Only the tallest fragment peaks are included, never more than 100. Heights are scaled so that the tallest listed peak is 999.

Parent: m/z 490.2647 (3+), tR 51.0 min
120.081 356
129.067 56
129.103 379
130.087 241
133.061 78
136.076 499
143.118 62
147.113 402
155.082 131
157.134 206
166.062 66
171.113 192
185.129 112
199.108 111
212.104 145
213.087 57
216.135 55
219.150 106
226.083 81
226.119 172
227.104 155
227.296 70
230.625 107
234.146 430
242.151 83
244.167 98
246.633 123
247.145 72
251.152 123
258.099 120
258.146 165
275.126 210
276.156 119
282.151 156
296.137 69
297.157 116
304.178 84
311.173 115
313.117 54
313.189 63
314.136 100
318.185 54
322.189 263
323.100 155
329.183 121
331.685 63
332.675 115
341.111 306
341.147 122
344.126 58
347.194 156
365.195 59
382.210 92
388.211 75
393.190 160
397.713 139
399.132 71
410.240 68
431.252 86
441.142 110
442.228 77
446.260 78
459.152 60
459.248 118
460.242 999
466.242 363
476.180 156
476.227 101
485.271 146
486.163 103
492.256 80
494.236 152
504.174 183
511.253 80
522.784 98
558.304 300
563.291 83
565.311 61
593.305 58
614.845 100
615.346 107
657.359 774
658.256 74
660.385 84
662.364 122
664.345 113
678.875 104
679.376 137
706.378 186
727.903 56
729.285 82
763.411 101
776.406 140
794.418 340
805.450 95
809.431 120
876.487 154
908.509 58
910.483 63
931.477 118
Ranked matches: {"TPASHVAVFVPESK": "confident, 99%"}
Mods: none
Monoisotopic mass: 1467.7722 Da
Precursor error: +0.1 ppm
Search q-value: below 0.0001
Fragment assignments: y4 (460.242), y2 (234.146), y1 (147.113), y1-H2O (129.103), a5 (466.242), immonium F (120.081), y1-NH3 (130.087), a2 (171.113), y6 (706.378), int(PASH) (393.190), y8 (876.487), b5 (494.236), b6^2+ (297.157), b7^2+ (332.675), b7 (664.345), b2 (199.108), y4^2+ (230.625), b5-H2O (476.227), b8 (763.411), int(PES) (314.136), y7 (805.450), b8^2+ (382.210), a3 (242.151), int(PASHV) (492.256), y4-H2O (442.228), int(ASH) (296.137), b9 (910.483), a6 (565.311), b6 (593.305), y2-H2O (216.135), int(AVF) (318.185)

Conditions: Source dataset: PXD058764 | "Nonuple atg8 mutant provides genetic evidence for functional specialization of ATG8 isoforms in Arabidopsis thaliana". The sample analysed here came from Arabidopsis thaliana. Conditions of this sample: strain: Col-0; material: seedlings, 7-day-old; extract: streptavidin pull-down of biotinylated proteins, on-bead trypsin digest. Protease used: trypsin. Instrument: Orbitrap Exploris 480, HCD.